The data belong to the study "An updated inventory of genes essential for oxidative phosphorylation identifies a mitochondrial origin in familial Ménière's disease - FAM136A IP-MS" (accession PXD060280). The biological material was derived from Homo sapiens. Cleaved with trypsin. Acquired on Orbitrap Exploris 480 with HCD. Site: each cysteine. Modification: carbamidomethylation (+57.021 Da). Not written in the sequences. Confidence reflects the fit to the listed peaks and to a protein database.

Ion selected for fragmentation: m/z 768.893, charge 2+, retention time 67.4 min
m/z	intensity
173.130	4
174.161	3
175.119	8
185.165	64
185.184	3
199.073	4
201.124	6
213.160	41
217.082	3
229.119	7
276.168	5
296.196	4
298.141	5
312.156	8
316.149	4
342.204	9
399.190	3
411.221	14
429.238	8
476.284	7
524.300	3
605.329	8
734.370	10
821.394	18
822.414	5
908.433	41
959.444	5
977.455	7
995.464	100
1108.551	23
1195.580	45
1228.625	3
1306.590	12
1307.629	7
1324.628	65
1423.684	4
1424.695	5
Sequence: IVESLSSSEESITR
Assignment confidence: 99%
Runners-up: -
Formula: C63H109N17O27
Theoretical neutral mass: 1535.7679 Da
Explained intensity: 90%
Backbone bonds with an ion: 12 of 13
Protein: Beta-casein (CSN2, P02666)
Species: Bos taurus
Assignments:
173.130 internal SL-28
175.119 y1
185.165 a2
199.073 internal ES-18
201.124 internal SL
213.160 b2
217.082 internal ES
229.119 internal VE
276.168 y2
298.141 internal VES-18
316.149 internal VES
342.204 b3
411.221 b4-18
429.238 b4
476.284 y4
605.329 y5
734.370 y6
821.394 y7
908.433 y8
977.455 y9-18
995.464 y9
1108.551 y10
1195.580 y11
1324.628 y12
1423.684 y13
1424.695 y13 iso1